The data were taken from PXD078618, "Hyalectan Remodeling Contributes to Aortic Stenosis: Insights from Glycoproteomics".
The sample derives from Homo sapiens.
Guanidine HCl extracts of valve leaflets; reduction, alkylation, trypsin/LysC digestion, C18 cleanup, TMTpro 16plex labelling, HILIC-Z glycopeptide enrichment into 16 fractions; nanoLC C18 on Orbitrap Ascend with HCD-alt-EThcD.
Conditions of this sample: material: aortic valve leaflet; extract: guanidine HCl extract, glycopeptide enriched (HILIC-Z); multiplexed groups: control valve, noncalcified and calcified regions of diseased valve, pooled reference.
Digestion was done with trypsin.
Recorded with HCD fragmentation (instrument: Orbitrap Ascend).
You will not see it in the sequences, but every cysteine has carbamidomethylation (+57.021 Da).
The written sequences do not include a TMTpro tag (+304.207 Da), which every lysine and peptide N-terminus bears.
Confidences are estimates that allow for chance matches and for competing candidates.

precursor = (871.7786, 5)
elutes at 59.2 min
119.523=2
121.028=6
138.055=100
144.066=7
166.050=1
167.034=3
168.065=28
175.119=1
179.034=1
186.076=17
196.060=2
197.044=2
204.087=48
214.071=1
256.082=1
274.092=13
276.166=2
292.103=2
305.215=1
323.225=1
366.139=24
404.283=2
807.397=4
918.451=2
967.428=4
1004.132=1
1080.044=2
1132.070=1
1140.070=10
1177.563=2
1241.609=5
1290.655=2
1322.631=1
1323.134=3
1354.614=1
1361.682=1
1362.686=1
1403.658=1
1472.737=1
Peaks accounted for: 175.119 (y1), 276.166 (y2), 404.283 (b1), 807.397 (b4), 967.428 (b5), 1177.563 (b7), 1290.655 (b8), 1361.682 (b9), 138.055 (HexNAc fragment oxonium), 144.066 (HexNAc fragment oxonium), 168.065 (HexNAc-2H2O oxonium), 186.076 (HexNAc-H2O oxonium), 204.087 (HexNAc oxonium), 274.092 (NeuAc-H2O oxonium), 292.103 (NeuAc oxonium), 366.139 (HexHexNAc oxonium), 1140.070 (Y1 2+), 1241.609 (Y2 2+), 1322.631 (Y3 2+), 1403.658 (Y4 2+), 305.215 (whole tag), 1323.134 (Y3 2+ isotope), 1362.686 (b9 isotope)
Candidate sequences:
* VCQDCPLLAPLN[Glycan:HexNAc5Hex6NeuAc1]DTR, probability 90%
Mods: an N-glycan of composition HexNAc5Hex6NeuAc1 on N12
Calculated monoisotopic mass: 4353.8557 Da
Matched intensity: 91%
Taxon: Homo sapiens